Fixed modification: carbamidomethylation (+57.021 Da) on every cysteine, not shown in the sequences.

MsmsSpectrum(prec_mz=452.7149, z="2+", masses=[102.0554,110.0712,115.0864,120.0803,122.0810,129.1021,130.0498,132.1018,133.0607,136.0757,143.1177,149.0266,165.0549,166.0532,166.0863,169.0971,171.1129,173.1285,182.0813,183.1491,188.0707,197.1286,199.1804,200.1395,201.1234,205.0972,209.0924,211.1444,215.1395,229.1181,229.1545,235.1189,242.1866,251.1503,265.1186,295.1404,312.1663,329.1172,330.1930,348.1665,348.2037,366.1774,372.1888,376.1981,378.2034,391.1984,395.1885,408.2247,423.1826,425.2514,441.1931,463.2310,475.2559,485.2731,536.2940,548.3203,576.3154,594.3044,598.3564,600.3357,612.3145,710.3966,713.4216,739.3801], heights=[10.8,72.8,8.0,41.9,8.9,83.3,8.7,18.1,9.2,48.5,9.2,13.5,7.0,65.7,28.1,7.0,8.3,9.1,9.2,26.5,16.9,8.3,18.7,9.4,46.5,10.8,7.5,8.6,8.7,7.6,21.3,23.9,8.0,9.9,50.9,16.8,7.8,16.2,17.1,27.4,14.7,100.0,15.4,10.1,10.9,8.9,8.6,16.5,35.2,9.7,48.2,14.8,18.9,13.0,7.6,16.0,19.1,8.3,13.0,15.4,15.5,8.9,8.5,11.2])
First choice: DLHPIYM(+15.99)
Posterior probability: 80%
Other contenders: KGNYLYM(+15.99), probability 15%
Different peptides fit this precursor.
Marked peaks for the first candidate: y1-CH4SO (102.0554); H immonium (110.0712); Y immonium (136.0757); y1 (166.0532); a2 (201.1234); b2 (229.1181); y2-CH4SO (265.1186); y2 (329.1172); b3-H2O (348.1665); internal LHP (348.2037); b3 (366.1774); y3-CH4SO (378.2034); b4 (463.2310); y4-CH4SO (475.2559); a5 (548.3203); b5 (576.3154); y5-CH4SO (612.3145); b6 (739.3801)

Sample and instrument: The sample originates from Caenorhabditis elegans. Experimental condition: strain: syp-4::ha(ie29); gfp::cosa-1(meIs8); genotype: HA-tagged SYP-4, GFP-tagged COSA-1; material: meiotic nuclei from germline; time: young adult (48 hours after L1); medium: peptone-enriched nematode growth medium with E. coli OP50; treatment: bait: anti-HA antibody (SYP-4::HA); extract: anti-HA immunoprecipitation, in-gel digestion. The digestion used chymotrypsin.